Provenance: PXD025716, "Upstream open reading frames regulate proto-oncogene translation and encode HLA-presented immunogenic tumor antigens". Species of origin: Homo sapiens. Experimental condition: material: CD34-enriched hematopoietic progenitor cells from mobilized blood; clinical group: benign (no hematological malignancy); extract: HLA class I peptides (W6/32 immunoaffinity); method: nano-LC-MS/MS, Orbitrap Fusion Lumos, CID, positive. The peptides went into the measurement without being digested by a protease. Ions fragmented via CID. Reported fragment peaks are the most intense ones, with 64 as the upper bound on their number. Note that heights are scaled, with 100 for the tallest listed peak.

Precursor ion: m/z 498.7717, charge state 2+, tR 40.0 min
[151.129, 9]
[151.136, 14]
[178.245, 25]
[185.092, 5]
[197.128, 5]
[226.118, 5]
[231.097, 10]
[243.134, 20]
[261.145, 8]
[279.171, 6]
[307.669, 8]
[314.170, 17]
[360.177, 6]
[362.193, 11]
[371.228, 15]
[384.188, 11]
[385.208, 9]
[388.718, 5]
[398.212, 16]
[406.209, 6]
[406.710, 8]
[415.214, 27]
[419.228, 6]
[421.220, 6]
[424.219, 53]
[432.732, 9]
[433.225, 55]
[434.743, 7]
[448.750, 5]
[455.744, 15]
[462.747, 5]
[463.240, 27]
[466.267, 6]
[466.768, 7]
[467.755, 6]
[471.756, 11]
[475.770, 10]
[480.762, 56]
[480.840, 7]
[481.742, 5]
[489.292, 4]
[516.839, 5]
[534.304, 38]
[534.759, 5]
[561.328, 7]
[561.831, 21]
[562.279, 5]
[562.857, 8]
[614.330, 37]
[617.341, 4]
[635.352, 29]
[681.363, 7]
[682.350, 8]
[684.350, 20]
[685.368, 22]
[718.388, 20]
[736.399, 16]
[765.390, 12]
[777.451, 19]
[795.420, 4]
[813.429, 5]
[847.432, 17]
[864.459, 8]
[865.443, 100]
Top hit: SPHVLTTEL
Probability: 0.99
Mods: none
Molecular formula: C44H73N11O15
Calculated mass: 995.5288 Da
Precursor mass error: +0.1 ppm
Matched intensity: 43%
Bonds covered: 6 of 8
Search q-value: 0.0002
Observed mass: 995.529 Da
Order not shown by the fragments: S1-P2, H3-V4
Peak annotations: 865.443: b8+, 433.225: b8++, 424.219: b8-H2O++, 534.304: b5+, 635.352: b6+, 463.240: y4+, 243.134: y2-H2O+, 718.388: b7-H2O+, 847.432: b8-H2O+, 736.399: b7+, 362.193: y3+, 231.097: int. TE, 261.145: y2+, 421.220: b4+, 185.092: b2+, 617.341: b6-H2O+
Probable second peptide in the scan: SPQAPTHFL, 2+, precursor 499.26. Ions: 279.171: y2+, 384.188: b4+, 614.330: y5+, 685.368: y6+, 813.429: y7+